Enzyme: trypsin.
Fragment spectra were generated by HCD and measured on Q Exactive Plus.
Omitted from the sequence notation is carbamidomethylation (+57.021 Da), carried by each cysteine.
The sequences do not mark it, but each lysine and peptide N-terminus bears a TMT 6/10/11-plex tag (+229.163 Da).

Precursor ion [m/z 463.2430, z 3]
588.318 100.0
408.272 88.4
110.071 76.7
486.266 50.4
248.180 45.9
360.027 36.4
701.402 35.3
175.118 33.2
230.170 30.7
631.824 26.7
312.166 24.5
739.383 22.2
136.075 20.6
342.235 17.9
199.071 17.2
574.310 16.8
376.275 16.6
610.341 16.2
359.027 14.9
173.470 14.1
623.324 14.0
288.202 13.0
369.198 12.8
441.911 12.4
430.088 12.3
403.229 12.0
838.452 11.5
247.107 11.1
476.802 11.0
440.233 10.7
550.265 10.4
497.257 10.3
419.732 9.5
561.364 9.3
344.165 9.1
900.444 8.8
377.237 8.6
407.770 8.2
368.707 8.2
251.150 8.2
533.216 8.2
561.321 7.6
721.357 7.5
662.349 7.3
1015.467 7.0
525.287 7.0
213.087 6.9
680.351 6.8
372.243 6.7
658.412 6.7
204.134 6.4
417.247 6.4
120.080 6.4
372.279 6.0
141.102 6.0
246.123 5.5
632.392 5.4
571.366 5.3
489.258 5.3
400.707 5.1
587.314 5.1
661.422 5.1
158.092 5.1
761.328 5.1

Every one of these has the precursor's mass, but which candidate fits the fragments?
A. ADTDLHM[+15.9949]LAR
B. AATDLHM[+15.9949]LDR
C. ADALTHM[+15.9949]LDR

B; AATDLHM[+15.9949]LDR.

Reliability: high, 99%
Ions assigned: 110.071 immonium H, 158.092 y1-NH3, 175.118 y1, 230.170 intact tag, 312.166 y5-CH4SO^2, 344.165 y5^2, 368.707 y6-CH4SO^2, 372.243 b2, 400.707 y6^2, 403.229 y3, 419.732 b6^2, 441.911 precursor-CH4SO^3, 486.266 y4-CH4SO, 550.265 y4, 588.318 b4, 623.324 y5-CH4SO, 701.402 b5, 838.452 b6